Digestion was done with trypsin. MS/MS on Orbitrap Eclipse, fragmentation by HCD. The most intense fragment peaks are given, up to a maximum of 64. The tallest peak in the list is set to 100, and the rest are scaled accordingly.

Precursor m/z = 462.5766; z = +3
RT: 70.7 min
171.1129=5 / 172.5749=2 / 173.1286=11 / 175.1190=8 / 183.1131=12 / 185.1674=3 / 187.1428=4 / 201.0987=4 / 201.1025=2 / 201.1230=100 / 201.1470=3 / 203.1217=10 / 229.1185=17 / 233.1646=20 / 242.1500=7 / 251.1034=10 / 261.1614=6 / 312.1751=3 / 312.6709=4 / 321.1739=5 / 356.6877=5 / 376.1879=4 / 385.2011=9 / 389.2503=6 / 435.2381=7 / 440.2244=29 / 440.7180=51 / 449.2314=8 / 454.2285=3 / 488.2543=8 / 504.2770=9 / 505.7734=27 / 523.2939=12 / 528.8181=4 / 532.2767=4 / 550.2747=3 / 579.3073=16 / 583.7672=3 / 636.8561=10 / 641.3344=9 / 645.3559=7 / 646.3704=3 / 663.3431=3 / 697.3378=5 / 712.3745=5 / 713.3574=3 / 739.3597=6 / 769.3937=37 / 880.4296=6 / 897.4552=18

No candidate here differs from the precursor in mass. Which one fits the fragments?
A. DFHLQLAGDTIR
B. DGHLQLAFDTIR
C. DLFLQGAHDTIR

C, i.e. DLFLQGAHDTIR. Matches among the b and y ions: 3 for A, 3 for B and 15 for C.

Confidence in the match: very high, 99%
Identified fragments: 175.1190 y(1) +R, 389.2503 y(3) +TI, 504.2770 y(4) +D, 641.3344 y(5) +H, 321.1739 y(5)++, 712.3745 y(6) +A, 356.6877 y(6)++, 769.3937 y(7) +G, 385.2011 y(7)++, 897.4552 y(8) +Q, 449.2314 y(8)++, 505.7734 y(9)++ +L, 579.3073 y(10)++ +F, 229.1185 b(2) +DL, 376.1879 b(3) +F, 880.4296 y(8)-NH3, 440.2244 y(8)-H2O++, 440.7180 y(8)-NH3++, 201.1230 a(2), 233.1646 LF-CO internal, 242.1500 LQ internal, 261.1614 LF internal